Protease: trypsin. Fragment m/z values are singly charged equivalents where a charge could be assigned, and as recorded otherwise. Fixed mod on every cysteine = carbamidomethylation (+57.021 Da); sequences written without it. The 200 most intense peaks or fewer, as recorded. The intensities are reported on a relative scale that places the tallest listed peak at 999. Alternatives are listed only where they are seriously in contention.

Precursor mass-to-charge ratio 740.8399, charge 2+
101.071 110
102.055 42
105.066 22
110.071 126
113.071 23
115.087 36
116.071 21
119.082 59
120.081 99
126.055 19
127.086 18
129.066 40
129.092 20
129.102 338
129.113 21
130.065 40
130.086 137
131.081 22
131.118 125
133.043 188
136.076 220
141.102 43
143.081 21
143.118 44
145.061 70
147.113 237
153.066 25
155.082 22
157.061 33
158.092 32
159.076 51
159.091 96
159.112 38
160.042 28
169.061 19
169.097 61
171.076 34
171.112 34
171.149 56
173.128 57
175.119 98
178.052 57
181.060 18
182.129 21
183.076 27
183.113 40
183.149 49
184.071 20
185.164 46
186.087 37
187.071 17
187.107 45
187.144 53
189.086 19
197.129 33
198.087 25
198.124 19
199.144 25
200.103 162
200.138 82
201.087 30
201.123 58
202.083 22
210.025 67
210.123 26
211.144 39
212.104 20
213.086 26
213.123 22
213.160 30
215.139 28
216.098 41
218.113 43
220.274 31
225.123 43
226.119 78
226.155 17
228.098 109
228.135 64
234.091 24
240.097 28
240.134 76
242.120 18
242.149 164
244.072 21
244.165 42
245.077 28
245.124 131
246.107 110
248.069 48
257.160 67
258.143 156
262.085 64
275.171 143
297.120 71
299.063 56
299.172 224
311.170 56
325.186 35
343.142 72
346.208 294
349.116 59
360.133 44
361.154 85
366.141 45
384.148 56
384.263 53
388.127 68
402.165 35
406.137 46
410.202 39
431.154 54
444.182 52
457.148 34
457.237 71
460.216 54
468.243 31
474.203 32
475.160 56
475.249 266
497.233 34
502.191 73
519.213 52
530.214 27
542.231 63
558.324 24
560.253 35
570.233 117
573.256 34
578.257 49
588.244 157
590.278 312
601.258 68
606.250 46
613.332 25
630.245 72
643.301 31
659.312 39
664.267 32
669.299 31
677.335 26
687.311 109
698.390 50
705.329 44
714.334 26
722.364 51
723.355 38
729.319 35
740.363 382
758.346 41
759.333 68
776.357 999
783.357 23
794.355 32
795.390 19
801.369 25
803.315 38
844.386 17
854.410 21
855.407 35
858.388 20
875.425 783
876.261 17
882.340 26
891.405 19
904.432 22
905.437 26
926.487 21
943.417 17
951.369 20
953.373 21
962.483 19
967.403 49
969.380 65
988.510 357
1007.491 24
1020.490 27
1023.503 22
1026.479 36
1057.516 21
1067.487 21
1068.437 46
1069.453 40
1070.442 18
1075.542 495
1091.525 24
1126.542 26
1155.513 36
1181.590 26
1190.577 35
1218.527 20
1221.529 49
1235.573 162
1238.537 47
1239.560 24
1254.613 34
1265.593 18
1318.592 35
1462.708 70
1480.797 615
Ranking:
1) SGTCSLVWDEAQK (confidence 0.99)
Modifications: only the fixed ones
Error: -0.8 ppm
Share of listed intensity explained: 51%
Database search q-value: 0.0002
Order taken from the database: S1-G2
What each peak is: 101.07 -> Q immonium | 102.06 -> E immonium | 129.10 -> y1-H2O | 130.09 -> y1-NH3 | 131.08 -> GT-CO internal | 133.04 -> C(cam) immonium | 145.06 -> b2 | 147.11 -> y1 | 159.08 -> GT internal | 159.09 -> W immonium | 173.13 -> SL-CO internal | 183.08 -> EA-H2O internal | 183.11 -> SL-H2O internal | 185.16 -> LV-CO internal | 200.10 -> AQ internal | 201.09 -> EA internal | 201.12 -> SL internal | 213.16 -> LV internal | 218.11 -> a3 | 228.10 -> b3-H2O | 234.09 -> TC-CO internal | 245.08 -> DE internal | 246.11 -> b3 | 248.07 -> CS internal | 257.16 -> y2-H2O | 258.14 -> y2-NH3 | 262.09 -> TC internal | 275.17 -> y2 | 343.14 -> CSL-H2O internal | 346.21 -> y3 | 349.12 -> TCS internal | 361.15 -> CSL internal | 388.13 -> b4-H2O | 406.14 -> b4 | 431.15 -> WDE internal | 457.24 -> y4-H2O | 475.16 -> b5-H2O | 475.25 -> y4 | 502.19 -> WDEA internal | 573.26 -> y5-NH3 | 578.26 -> a6 | 588.24 -> b6-H2O | 590.28 -> y5 | 606.25 -> b6 | 687.31 -> b7-H2O | 705.33 -> b7 | 758.35 -> y6-H2O | 759.33 -> y6-NH3 | 776.36 -> y6 | 875.43 -> y7 | 891.41 -> b8 | 988.51 -> y8 | 1075.54 -> y9 | 1235.57 -> y10